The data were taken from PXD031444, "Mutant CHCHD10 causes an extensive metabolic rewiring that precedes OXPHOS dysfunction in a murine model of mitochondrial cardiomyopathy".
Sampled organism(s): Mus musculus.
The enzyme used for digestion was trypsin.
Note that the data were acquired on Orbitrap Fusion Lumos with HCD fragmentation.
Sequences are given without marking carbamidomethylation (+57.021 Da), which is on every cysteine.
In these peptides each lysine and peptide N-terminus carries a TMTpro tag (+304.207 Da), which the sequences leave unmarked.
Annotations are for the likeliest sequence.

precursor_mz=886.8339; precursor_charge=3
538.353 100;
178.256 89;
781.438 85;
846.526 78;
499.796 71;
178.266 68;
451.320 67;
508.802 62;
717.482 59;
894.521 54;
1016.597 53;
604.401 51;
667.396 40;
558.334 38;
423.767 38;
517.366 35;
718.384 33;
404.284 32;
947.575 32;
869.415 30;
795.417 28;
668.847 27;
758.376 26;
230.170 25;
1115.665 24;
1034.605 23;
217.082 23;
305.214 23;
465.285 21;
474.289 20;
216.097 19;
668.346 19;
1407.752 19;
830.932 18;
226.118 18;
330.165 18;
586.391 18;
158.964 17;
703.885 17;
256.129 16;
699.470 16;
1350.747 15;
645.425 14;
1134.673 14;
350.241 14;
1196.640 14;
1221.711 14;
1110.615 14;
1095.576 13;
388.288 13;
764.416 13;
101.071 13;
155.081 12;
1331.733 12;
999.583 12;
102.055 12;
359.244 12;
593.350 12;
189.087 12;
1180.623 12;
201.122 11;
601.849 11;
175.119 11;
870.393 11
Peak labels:
451.320  y_1+
538.353  y_2+
667.396  y_3+
781.438  y_4+
894.521  y_5+
1196.640  y_8+
404.284  b_1+
517.366  b_2+
604.401  b_3+
717.482  b_4+
846.526  b_5+
947.575  b_6+
1034.605  b_7+
764.416  y_4-NH3+
586.391  b_3-H2O+
699.470  b_4-H2O+
1016.597  b_7-H2O+
1115.665  b_8-H2O+
1331.733  b_10-H2O+
189.087  internal TS
201.122  internal LS
216.097  internal SQ
217.082  internal SE
330.165  internal SLE
101.071  imm(Q)
102.055  imm(E)
305.214  cleaved tag
Sequence: VLSLETSVSELSSQLNESK [0.99]
Mods: only the fixed ones; Explained intensity: 51%; Backbone bonds with an ion: 13 of 18; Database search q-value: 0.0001; Protein: Early endosome antigen 1 (Eea1, Q8BL66); Protein's organism: Mus musculus; Precursor neutral mass: 2657.480 Da; Order not shown by the fragments: V8-L11, S12-Q14